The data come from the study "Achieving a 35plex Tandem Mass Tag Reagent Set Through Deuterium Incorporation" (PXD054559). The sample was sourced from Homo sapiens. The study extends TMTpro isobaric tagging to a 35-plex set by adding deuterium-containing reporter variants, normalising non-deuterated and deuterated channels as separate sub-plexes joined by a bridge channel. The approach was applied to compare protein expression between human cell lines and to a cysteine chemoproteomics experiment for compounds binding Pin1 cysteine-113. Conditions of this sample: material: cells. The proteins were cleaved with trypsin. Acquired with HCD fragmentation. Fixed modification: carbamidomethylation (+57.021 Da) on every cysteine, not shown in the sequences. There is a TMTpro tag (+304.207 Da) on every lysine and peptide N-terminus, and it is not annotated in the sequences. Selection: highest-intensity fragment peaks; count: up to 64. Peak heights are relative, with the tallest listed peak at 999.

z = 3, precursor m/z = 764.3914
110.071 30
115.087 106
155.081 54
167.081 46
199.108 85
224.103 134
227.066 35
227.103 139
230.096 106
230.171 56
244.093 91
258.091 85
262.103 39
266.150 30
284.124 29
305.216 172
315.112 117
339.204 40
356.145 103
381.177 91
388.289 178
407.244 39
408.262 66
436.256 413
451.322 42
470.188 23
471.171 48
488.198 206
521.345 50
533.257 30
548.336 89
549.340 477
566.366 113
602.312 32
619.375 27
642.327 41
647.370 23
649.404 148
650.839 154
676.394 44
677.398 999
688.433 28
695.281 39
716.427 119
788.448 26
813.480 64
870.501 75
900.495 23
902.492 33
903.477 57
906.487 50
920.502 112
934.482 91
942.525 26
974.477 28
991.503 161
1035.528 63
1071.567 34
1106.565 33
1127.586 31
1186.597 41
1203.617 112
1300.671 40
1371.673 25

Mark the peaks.
- internal-GP, 155.081
- internal-PE-CO, 199.108
- internal-PE, 227.103
- internal-PC-CO, 230.096
- y2-H2O, 244.093
- internal-PC, 258.091
- y2, 262.103
- internal-PPA, 266.150
- internal-PAD, 284.124
- cleaved tag, 305.216
- internal-PCG, 315.112
- internal-LQP, 339.204
- internal-PEE, 356.145
- internal-PPAD, 381.177
- a1, 408.262
- b1, 436.256
- y4-H2O, 470.188
- y4-NH3, 471.171
- y4, 488.198
- a2, 521.345
- internal-DK, 548.336
- b2, 549.340
- y8++, 602.312
- internal-ADK, 619.375
- y9-NH3++, 642.327
- a3, 649.404
- y9++, 650.839
- b3, 677.398
- internal-PADK, 716.427
- internal-KPEE, 788.448
- internal-PPADK, 813.480
- b11++, 902.492
- y5-NH3, 903.477
- a5, 906.487
- y5, 920.502
- b5, 934.482
- internal-PADKPE, 942.525
- b6-NH3, 974.477
- b6, 991.503
- y6, 1035.528
- y7, 1106.565
- y8-NH3, 1186.597
- y8, 1203.617
- y9, 1300.671
- b10, 1371.673

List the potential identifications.
- MLQPCGPPADKPEEN (confident)

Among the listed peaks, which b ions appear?
b1, b2, b3, b5, b6, b10 and b11.

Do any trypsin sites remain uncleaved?
None.

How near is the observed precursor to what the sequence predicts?
The m/z calculates to 764.3934, so the error is -2.6 ppm.

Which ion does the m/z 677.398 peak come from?
It is b3 at m/z 677.398: the first 3 residues (MLQ), charge 1+.